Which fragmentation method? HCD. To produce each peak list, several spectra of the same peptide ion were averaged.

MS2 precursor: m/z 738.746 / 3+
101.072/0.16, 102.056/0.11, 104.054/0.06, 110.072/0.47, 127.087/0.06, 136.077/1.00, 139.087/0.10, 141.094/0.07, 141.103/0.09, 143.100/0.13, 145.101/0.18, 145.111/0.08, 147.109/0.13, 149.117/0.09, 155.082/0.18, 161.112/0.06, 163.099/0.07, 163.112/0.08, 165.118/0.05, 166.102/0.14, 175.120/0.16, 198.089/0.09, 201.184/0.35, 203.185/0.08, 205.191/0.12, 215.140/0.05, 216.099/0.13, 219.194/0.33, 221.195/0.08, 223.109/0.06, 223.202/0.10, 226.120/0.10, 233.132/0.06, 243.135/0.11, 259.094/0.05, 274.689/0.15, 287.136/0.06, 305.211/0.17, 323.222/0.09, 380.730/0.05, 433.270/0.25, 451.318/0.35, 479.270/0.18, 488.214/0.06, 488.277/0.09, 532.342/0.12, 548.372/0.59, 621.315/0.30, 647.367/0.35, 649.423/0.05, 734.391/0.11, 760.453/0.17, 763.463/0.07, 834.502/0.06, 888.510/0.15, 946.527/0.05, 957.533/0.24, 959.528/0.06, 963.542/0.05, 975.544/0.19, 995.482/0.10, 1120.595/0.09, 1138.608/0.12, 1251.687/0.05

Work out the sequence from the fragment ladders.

Precursor: m/z 738.746; charge: 3+; neutral mass: 2213.216 Da.

y ions read from the C-terminal end; the starting point is water plus a proton (19.018):
y1 451.318: +432.300 = K(+304.21)
y2 548.372: +97.054 = P
y3 649.423: +101.051 = T
y4 763.463: +114.040 = N
y5 834.502: +71.039 = A
y6 963.542: +129.040 = E
What remains between the final y ion and the whole peptide (MH+)? 1250.68 = unidentified residues

Reading from the N-terminal end, the b series starts at a proton (1.007):
b1 433.270: +432.263 = Q with the terminal +304.21
b2 532.342: +99.072 = V
b3 647.367: +115.025 = D
b4 760.453: +113.086 = L/I
b5 888.510: +128.057 = Q
b6 975.544: +87.034 = S
b7 1138.608: +163.064 = Y
b8 1251.687: +113.079 = L/I

[iTRAQ8plex]-QVDLQSYLEANTPK[iTRAQ8plex], calculated mass 2213.215 Da, is the peptide that was matched. These steps cannot tell L from I.

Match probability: 99%
Peaks accounted for:
imm Q 101.072
imm E 102.056
imm Y 136.077
int(QS-H2O) 198.089
int(LE-CO) 215.140
int(QS) 216.099
int(LE) 243.135
y2++ 274.689
int(ANT) 287.136
tag ion 305.211
b1 433.270
y1 451.318
b2 532.342
y2 548.372
b3 647.367
y3 649.423
b4 760.453
y4 763.463
y5 834.502
b5 888.510
y6-NH3 946.527
b6-H2O 957.533
y6 963.542
b6 975.544
b7-H2O 1120.595
b7 1138.608
b8 1251.687